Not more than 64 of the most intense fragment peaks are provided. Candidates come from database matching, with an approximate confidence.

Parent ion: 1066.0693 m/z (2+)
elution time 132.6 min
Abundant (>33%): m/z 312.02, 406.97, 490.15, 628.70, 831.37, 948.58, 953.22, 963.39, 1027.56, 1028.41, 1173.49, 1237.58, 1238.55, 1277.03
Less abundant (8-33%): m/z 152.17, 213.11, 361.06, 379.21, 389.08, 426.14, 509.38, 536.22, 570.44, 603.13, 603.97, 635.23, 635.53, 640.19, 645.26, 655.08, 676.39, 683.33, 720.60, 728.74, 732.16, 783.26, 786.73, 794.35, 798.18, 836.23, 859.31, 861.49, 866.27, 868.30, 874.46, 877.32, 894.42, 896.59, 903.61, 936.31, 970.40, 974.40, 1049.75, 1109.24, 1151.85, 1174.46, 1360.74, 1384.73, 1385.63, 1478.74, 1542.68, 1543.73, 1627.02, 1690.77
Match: LVQTM[Oxidation]GTFPLPVEVIPM[Oxidation]AR (99%)
Precursor error: +1.1 ppm | Share of listed intensity explained: 26% | Bond coverage: 8 of 18 | From protein: Ribose-5-phosphate isomerase A (rpiA, Q0K980) | Protein's organism: Cupriavidus necator | Residues the ladder does not order: L1-V2, Q3-M5, G6-T7, P9-L10, P11-V12, E13-V14, P16-R19
Fragment matches: [(213.11, "b2"), (490.15, "y4"), (603.13, "y5"), (831.37, "y7"), (877.32, "b8-NH3"), (894.42, "b8"), (974.40, "b9-NH3"), (1027.56, "y9"), (1028.41, "y9 13C"), (1237.58, "y11"), (1384.73, "y12"), (1385.63, "y12 13C"), (1542.68, "y14"), (1543.73, "y14 13C")]

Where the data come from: The analysed material came from Cupriavidus necator H16. The sample: strain: H16 (ATCC 17699); material: cell pellet; medium: defined minimal medium DSM 55 modified. Proteolytic enzyme: trypsin. Acquisition was done on Orbitrap Fusion Lumos. Fragment tolerance: 0.5 m/z.